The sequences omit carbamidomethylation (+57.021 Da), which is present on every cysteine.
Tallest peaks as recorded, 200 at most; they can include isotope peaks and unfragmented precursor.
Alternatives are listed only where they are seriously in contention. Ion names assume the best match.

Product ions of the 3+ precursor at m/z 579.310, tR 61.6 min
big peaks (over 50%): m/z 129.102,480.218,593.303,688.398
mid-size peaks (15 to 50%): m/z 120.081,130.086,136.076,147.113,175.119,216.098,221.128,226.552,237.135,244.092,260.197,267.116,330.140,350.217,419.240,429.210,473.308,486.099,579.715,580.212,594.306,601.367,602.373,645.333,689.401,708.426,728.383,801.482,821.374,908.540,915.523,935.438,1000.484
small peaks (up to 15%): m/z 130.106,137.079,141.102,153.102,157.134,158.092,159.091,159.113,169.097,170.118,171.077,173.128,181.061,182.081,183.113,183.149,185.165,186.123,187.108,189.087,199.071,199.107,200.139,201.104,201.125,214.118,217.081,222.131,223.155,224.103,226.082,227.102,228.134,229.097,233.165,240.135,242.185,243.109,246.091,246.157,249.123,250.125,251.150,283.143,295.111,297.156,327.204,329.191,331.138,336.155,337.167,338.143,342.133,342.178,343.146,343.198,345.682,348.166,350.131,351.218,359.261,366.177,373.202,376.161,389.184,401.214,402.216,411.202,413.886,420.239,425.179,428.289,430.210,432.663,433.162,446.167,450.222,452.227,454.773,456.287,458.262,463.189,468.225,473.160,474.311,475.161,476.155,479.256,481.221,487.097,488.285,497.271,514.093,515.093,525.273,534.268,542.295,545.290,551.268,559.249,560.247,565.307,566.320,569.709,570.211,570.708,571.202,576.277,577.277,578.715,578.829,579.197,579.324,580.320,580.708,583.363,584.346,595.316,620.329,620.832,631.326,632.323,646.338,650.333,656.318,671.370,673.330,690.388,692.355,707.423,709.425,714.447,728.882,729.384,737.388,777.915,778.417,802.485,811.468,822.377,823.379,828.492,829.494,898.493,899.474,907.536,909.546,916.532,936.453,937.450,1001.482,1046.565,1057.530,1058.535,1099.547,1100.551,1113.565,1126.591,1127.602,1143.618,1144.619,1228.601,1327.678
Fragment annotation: 129.10 = y1-18, 130.09 = y1-17, 130.11 = y1-18 isotope, 147.11 = y1, 216.10 = a2, 226.08 = b2-18, 242.19 = y2-18, 244.09 = b2, 260.20 = y2, 297.16 = b5^2+, 327.20 = internal NVI, 330.14 = internal SQN, 337.17 = b6-17^2+, 342.18 = internal QNV, 343.15 = internal PMN, 345.68 = b6^2+, 348.17 = internal EVH-18, 350.22 = internal VHI, 351.22 = internal VHI isotope, 359.26 = y3, 366.18 = internal EVH, 411.20 = b7^2+, 429.21 = internal SQNV, 430.21 = internal SQNV isotope, 452.23 = a4, 458.26 = y8^2+, 463.19 = b4-17, 468.23 = b8^2+, 473.31 = y4, 474.31 = y4 isotope, 480.22 = b4, 481.22 = b4 isotope, 565.31 = a5, 576.28 = b5-17, 577.28 = b5-17 isotope, 593.30 = b5, 594.31 = b5 isotope, 601.37 = y5, 602.37 = y5 isotope, 671.37 = y6-17, 673.33 = b6-17, 688.40 = y6, 689.40 = y6 isotope, 801.48 = y7, 802.49 = y7 isotope, 898.49 = y8-17, 915.52 = y8, 916.53 = y8 isotope, 935.44 = b8, 1046.57 = y9, 1126.59 = y10-17, 1127.60 = y10-17 isotope, 1143.62 = y10, 1144.62 = y10 isotope
Putative peptide: NEVHIPMNISQNVIK [0.99]
Modified residues: none
Explained intensity: 42%
Bond coverage: 12 of 14
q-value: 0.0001
Protein's organism: Fervidobacterium pennivorans
Order not shown by the fragments: N1-E2, V3-H4

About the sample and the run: Species: Fervidobacterium pennivorans DSM 9078. The sample: strain: DSM 9078; genome: CP003260. Proteolysis: trypsin. Mass spectrometer: Orbitrap Exploris 480.